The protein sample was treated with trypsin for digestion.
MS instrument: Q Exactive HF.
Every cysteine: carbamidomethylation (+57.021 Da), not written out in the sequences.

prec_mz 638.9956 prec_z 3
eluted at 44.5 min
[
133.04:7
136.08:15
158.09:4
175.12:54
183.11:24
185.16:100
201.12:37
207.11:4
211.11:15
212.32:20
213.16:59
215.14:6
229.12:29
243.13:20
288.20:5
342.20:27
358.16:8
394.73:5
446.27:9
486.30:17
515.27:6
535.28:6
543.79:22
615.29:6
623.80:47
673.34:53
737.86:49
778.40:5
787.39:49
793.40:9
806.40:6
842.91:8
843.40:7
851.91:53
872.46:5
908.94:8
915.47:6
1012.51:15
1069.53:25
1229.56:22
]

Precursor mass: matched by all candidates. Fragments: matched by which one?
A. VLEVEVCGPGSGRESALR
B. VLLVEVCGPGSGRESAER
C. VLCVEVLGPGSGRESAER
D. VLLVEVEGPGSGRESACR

Best fit: A
How many b and y ions does each candidate match? 13 for A, 4 for B, 4 for C and 3 for D.

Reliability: 0.99
Annotation: {"133.04": "imm C(cam)", "158.09": "y1-NH3", "175.12": "y1", "185.16": "a2", "201.12": "int EV-CO", "211.11": "int EV-H2O", "213.16": "b2", "215.14": "int LE-CO", "229.12": "int EV", "243.13": "int LE", "288.20": "y2", "342.20": "b3", "358.16": "int EVE", "394.73": "y7^2", "446.27": "y4", "515.27": "y10^2", "535.28": "y11-NH3^2", "543.79": "y11^2", "615.29": "y12-NH3^2", "623.80": "y12^2", "673.34": "y13^2", "737.86": "y14^2", "787.39": "y15^2", "842.91": "y16-H2O^2", "843.40": "y16-NH3^2", "851.91": "y16^2", "915.47": "y9-NH3", "1012.51": "y10-NH3", "1069.53": "y11-NH3", "1229.56": "y12-NH3"}